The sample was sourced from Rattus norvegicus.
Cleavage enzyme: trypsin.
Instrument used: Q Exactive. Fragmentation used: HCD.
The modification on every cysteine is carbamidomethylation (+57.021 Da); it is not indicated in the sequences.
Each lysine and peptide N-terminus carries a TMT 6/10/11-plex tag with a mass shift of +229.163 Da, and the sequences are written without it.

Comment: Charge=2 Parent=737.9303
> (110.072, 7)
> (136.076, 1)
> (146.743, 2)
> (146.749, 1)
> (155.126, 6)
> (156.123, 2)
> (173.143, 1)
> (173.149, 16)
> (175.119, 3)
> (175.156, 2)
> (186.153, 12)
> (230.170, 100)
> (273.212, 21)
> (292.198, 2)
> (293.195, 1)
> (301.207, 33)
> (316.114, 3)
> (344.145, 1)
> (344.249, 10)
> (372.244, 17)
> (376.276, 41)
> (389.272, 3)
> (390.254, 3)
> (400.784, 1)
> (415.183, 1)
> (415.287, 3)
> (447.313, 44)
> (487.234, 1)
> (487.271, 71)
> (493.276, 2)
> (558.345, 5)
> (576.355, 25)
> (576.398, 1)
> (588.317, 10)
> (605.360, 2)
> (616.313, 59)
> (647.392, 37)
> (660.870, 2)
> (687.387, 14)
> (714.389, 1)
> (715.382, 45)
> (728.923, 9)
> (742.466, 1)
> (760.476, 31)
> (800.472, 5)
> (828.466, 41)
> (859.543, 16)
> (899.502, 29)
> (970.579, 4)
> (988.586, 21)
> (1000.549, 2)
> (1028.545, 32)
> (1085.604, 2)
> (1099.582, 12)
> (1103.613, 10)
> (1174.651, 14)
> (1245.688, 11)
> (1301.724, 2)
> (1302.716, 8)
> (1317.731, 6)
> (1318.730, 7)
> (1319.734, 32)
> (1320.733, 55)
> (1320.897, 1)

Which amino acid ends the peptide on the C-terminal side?
K, lysine.

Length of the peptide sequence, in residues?
10 residues in total.

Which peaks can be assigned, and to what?
y1 +K (376.276), y2 +A (447.313), y3 +E (576.355), y4 +A (647.392), y5 +L (760.476), y6 +V (859.543), y7 +E (988.586), y8 +D (1103.613), y9 +A (1174.651), b1 +A (301.207), b2 +A (372.244), b3 +D (487.271), b4 +E (616.313), b5 +V (715.382), b6 +L (828.466), b7 +A (899.502), b8 +E (1028.545), b9 +A (1099.582), y3-H2O (558.345), y5-H2O (742.466), y7-H2O (970.579), y8-H2O (1085.604), a1 (273.212), a2 (344.249), a4 (588.317), a5 (687.387), a6 (800.472), a8 (1000.549), p-H2O^2 (728.923), internal ADE (316.114), internal DEV (344.145), internal ADEV (415.183), intact tag (230.170)

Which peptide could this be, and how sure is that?
1) AADEVLAEAK (99%)

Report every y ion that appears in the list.
y1, y2, y3, y4, y5, y6, y7, y8 and y9.